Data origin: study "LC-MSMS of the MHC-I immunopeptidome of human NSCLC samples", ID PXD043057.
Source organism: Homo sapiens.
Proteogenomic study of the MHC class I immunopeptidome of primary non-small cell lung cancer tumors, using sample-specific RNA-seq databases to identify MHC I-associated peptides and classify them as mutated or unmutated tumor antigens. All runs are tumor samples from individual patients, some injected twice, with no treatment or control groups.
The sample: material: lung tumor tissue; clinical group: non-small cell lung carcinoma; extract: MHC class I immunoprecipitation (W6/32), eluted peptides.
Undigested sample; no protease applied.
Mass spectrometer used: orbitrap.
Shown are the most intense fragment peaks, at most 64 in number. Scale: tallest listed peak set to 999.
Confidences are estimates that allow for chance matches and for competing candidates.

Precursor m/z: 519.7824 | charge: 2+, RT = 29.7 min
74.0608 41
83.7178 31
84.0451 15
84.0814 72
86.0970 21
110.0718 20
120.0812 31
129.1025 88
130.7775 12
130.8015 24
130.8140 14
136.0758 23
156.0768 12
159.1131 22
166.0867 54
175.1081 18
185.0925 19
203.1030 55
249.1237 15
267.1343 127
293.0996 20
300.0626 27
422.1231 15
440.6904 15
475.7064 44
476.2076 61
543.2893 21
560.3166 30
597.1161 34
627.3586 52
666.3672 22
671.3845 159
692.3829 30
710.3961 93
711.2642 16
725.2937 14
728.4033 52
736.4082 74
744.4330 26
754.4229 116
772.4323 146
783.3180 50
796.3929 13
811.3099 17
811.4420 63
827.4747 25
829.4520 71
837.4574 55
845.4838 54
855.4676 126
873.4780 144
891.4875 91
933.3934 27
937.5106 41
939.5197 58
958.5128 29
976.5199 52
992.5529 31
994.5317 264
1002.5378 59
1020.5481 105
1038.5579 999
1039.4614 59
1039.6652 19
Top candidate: TPRTSKTTF 0.99
Modified residues: none; Chemical formula: C45H75N13O15; Theoretical neutral mass: 1037.5506 Da; Precursor mass error: -0.3 ppm; Share of listed intensity explained: 51%; Bonds covered: 5 of 8; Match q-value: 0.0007; Taxon: Homo sapiens; Neutral mass: 1037.550 Da; Stretches of unproven order: P2-S5
Explained peaks:
74.0608 41 a1
83.7178 31 unassigned
84.0451 15 unassigned
84.0814 72 K-NH3 immonium
86.0970 21 unassigned
110.0718 20 unassigned
120.0812 31 F immonium
129.1025 88 unassigned
130.7775 12 unassigned
130.8015 24 unassigned
130.8140 14 unassigned
136.0758 23 unassigned
156.0768 12 unassigned
159.1131 22 unassigned
166.0867 54 y1
175.1081 18 unassigned
185.0925 19 unassigned
203.1030 55 unassigned
249.1237 15 y2-H2O
267.1343 127 y2
293.0996 20 unassigned
300.0626 27 unassigned
422.1231 15 unassigned
440.6904 15 unassigned
475.7064 44 unassigned
476.2076 61 unassigned
543.2893 21 b5
560.3166 30 unassigned
597.1161 34 unassigned
627.3586 52 unassigned
666.3672 22 unassigned
671.3845 159 b6
692.3829 30 unassigned
710.3961 93 unassigned
711.2642 16 unassigned
725.2937 14 unassigned
728.4033 52 unassigned
736.4082 74 unassigned
744.4330 26 a7
754.4229 116 b7-H2O
772.4323 146 b7
783.3180 50 unassigned
796.3929 13 unassigned
811.3099 17 unassigned
811.4420 63 unassigned
827.4747 25 unassigned
829.4520 71 unassigned
837.4574 55 unassigned
845.4838 54 a8
855.4676 126 b8-H2O
873.4780 144 b8
891.4875 91 unassigned
933.3934 27 unassigned
937.5106 41 y8
939.5197 58 unassigned
958.5128 29 unassigned
976.5199 52 unassigned
992.5529 31 unassigned
994.5317 264 unassigned
1002.5378 59 unassigned
1020.5481 105 unassigned
1038.5579 999 parent
1039.4614 59 unassigned
1039.6652 19 unassigned